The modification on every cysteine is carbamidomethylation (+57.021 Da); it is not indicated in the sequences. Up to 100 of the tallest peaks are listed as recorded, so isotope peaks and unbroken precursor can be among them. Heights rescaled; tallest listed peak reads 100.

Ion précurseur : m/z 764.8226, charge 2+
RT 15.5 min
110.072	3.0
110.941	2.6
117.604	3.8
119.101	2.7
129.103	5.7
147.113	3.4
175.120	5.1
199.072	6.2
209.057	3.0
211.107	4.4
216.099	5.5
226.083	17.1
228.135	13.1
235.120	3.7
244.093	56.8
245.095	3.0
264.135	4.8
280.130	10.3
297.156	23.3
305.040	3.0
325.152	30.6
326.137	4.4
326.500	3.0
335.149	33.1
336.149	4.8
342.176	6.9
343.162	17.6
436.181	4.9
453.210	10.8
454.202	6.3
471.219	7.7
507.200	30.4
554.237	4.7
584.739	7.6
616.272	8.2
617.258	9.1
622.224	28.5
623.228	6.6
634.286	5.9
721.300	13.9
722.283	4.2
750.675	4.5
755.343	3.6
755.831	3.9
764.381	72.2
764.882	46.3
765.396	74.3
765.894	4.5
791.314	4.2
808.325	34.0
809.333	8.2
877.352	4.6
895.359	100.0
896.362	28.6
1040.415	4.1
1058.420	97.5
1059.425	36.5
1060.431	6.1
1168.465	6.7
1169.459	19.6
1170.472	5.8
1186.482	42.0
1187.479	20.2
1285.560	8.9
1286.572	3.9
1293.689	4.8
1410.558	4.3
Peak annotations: y1 +R at 175.120; y2 +C at 335.149; y4 +GD at 507.200; y5 +N[Deamidated] at 622.224; y6 +V at 721.300; y7 +S at 808.325; y8 +S at 895.359; y9 +Y at 1058.420; y10 +Q at 1186.482; y11 +V at 1285.560; b2 +EN at 244.093; b3 +V at 343.162; b4 +Q at 471.219; b5 +Y at 634.286; y8-H2O at 877.352; y9-H2O at 1040.415; y10-H2O at 1168.465; y10-NH3 at 1169.459; y10-H2O²⁺ at 584.739; b2-H2O at 226.083; b3-H2O at 325.152; b3-NH3 at 326.137; b4-H2O at 453.210; b4-NH3 at 454.202; b5-H2O at 616.272; b5-NH3 at 617.258; b7-NH3 at 791.314; a2 at 216.099; int VQ at 228.135; int NVQ at 342.176; b2 iso1 at 245.095; y5 iso1 at 623.228; y7 iso1 at 809.333; y8 iso1 at 896.362; y9 iso1 at 1059.425; y9 iso2 at 1060.431; y10-NH3 iso1 at 1170.472; y10 iso1 at 1187.479; y11 iso1 at 1286.572
Candidate: ENVQYSSVN[Deamidated]GDCR - 99%
Mods: deamidation on N9; Molecular formula: C60H93N19O26S; Monoisotopic mass: 1527.6260 Da; Share of listed intensity explained: 70%; Backbone bonds with an ion: 10 of 12; Protein match: Tumor-associated glycoprotein E4 (Pvr, Q60977); Residues: 394-406; Residues the ladder does not order: E1-N2, G10-D11

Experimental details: The analysed material came from Mus musculus. Experimental condition: material: primary myoblasts; genotype: floxed control (Tnf flox); time: 2 days differentiation; extract: cytoplasmic protein fraction. Digest: trypsin. Spectra were acquired by HCD fragmentation; the instrument was Orbitrap Exploris 480.